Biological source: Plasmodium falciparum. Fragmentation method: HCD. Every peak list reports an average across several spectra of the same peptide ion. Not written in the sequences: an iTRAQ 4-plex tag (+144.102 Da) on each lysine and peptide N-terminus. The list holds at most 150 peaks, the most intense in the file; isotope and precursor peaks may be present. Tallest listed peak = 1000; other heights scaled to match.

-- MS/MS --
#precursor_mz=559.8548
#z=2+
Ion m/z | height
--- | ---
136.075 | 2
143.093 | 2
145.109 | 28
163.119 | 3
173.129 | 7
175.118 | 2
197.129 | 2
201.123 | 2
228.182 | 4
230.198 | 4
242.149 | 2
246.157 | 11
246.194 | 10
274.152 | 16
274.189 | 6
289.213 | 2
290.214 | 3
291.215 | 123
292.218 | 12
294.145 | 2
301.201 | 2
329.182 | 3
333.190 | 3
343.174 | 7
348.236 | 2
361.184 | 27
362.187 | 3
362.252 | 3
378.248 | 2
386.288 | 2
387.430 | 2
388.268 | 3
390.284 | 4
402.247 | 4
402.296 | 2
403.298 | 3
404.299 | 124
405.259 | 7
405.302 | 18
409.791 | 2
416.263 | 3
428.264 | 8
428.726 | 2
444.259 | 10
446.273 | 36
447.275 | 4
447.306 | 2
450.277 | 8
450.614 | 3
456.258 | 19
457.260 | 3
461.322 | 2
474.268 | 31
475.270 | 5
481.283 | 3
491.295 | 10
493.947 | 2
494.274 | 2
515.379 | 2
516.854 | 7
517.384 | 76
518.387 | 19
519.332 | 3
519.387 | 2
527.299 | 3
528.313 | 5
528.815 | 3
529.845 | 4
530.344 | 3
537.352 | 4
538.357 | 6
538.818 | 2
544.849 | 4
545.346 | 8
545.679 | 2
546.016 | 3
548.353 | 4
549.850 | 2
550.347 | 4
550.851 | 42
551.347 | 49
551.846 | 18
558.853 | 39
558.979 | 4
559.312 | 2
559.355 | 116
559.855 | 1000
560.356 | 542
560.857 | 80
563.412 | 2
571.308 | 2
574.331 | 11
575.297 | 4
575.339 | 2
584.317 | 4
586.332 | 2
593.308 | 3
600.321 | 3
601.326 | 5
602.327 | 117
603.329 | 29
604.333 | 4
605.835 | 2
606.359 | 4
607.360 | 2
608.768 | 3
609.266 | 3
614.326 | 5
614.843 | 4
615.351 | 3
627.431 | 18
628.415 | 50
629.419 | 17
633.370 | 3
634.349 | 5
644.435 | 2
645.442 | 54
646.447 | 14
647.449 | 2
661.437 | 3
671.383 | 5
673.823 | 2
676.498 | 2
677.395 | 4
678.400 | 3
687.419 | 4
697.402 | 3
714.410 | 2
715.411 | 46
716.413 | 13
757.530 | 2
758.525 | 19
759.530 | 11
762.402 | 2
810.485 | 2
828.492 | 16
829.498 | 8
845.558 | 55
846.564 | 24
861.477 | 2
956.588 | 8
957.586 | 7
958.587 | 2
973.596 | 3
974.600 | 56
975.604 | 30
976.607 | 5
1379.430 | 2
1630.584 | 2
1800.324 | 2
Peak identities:
| m/z | ion |
|---|---|
| 291.215 | y1 +K |
| 404.299 | y2 +I |
| 517.384 | y3 +L |
| 645.442 | y4 +Q |
| 758.525 | y5 +L |
| 845.558 | y6 +S |
| 274.152 | b1 +E |
| 361.184 | b2 +S |
| 474.268 | b3 +L |
| 602.327 | b4 +Q |
| 715.411 | b5 +L |
| 828.492 | b6 +I |
| 274.189 | y1-17 |
| 386.288 | y2-18 |
| 627.431 | y4-18 |
| 628.415 | y4-17 |
| 343.174 | b2-18 |
| 456.258 | b3-18 |
| 584.317 | b4-18 |
| 697.402 | b5-18 |
| 810.485 | b6-18 |
| 246.157 | a1 |
| 333.190 | a2 |
| 446.273 | a3 |
| 574.331 | a4 |
| 687.419 | a5 |
| 550.851 | p-18^2 |
| 551.347 | p-17^2 |
| 559.855 | p^2 |
| 173.129 | int. SL-28 |
| 201.123 | int. SL |
| 242.149 | int. LQ |
| 329.182 | int. SLQ |
| 145.109 | cleaved tag |
| 292.218 | y1 isotope |
| 362.187 | b2 isotope |
| 405.302 | y2 isotope |
| 447.275 | a3 isotope |
| 457.260 | b3-18 isotope |
| 475.270 | b3 isotope |
| 518.387 | y3 isotope |
| 519.387 | y3 2nd isotope |
| 551.846 | p-17^2 isotope |
| 560.356 | p^2 isotope |
| 560.857 | p^2 2nd isotope |
| 575.339 | a4 isotope |
| 603.329 | b4 isotope |
| 604.333 | b4 2nd isotope |
| 629.419 | y4-17 isotope |
| 646.447 | y4 isotope |
| 647.449 | y4 2nd isotope |
| 716.413 | b5 isotope |
| 759.530 | y5 isotope |
| 829.498 | b6 isotope |
| 846.564 | y6 isotope |
Hits:
1. ESLQLIK | 0.99
Molecular formula: C45[13C]6H91N11[15N]2O14
Backbone bonds with an ion: 6 of 6
Stretches of unproven order: none